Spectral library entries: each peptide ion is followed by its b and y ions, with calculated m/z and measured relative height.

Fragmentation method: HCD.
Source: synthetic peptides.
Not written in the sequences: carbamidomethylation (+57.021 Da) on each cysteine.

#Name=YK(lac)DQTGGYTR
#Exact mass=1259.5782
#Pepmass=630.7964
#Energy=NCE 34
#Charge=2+
Peak m/z	RA	assignment
175.119	0.086	y1
276.167	0.031	y2
364.187	0.160	b2
439.230	0.015	y3
479.214	0.093	b3
496.251	0.052	y4
549.265	0.034	y9^2
553.273	0.230	y5
607.272	0.009	b4
654.321	0.249	y6
708.320	0.007	b5
765.341	0.102	b6
782.379	0.322	y7
897.406	1.000	y8
1097.522	0.126	y9

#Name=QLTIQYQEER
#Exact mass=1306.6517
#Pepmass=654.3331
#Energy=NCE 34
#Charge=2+
Peak m/z	RA	assignment
175.119	0.210	y1
242.150	0.221	b2
304.162	0.222	y2
343.198	0.125	b3
433.204	0.103	y3
456.282	0.009	b4
561.263	0.184	y4
724.326	0.613	y5
852.385	0.783	y6
965.469	0.414	y7
1066.516	1.000	y8
1179.600	0.086	y9

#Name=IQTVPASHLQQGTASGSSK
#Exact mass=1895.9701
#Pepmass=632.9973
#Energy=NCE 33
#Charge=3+
Peak m/z	RA	assignment
147.113	0.085	y1
161.092	0.010	y3^2
234.145	0.055	y2
242.150	0.267	b2
321.177	0.022	y3
343.198	0.090	b3
378.198	0.049	y4
465.230	0.066	y5
536.267	0.031	y6
600.802	0.067	y12^2
637.315	0.027	y7
644.318	0.074	y13^2
679.837	0.048	y14^2
694.337	0.111	y8
728.363	1.000	y15^2
777.897	0.105	y16^2
822.395	0.073	y9
828.421	0.113	y17^2
892.450	0.012	y18^2
950.454	0.110	y10
1063.538	0.114	y11
1200.597	0.038	y12
1287.629	0.046	y13
1358.666	0.019	y14
1455.719	0.078	y15

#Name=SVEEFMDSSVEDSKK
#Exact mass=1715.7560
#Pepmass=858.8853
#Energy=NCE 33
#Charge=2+
Peak m/z	RA	assignment
147.113	0.315	y1
187.108	0.829	b2
316.150	0.384	b3
362.240	0.319	y3
445.193	0.326	b4
477.267	0.244	y4
592.261	0.089	b5
606.309	0.330	y5
636.792	0.099	y11^2
705.378	0.152	y6
792.410	0.260	y7
879.442	0.679	y8
994.469	0.852	y9
1125.509	1.000	y10
1272.578	0.614	y11
1401.620	0.232	y12
1530.663	0.315	y13

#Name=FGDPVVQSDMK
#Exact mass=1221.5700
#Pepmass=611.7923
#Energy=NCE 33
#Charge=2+
Peak m/z	RA	assignment
147.113	1.000	y1
205.097	0.222	b2
278.153	0.568	y2
320.124	0.304	b3
393.180	0.084	y3
452.234	0.247	y8^2
480.212	0.109	y4
516.245	0.203	b5
608.271	0.165	y5
707.339	0.422	y6
806.408	0.263	y7
830.404	0.143	b8
903.460	0.491	y8
1075.509	0.113	y10

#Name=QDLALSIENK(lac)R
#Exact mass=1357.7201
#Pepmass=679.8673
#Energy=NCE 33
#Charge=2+
Peak m/z	RA	assignment
175.119	0.397	y1
244.093	0.592	b2
357.177	1.000	b3
375.235	0.050	y2
428.214	0.590	b4
541.298	0.693	b5
628.330	0.264	b6
741.414	0.176	b7
870.457	0.054	b8
931.521	0.050	y7

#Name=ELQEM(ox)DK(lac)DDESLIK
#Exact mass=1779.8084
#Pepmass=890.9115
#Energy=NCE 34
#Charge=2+
Peak m/z	RA	assignment
147.113	0.980	y1
243.134	0.285	b2
260.197	0.633	y2
371.193	0.233	b3
373.281	0.288	y3
460.313	0.559	y4
589.356	0.535	y5
704.383	0.527	y6
819.409	0.882	y7
1019.526	0.357	y8
1134.552	1.000	y9
1281.588	0.414	y10
1410.630	0.435	y11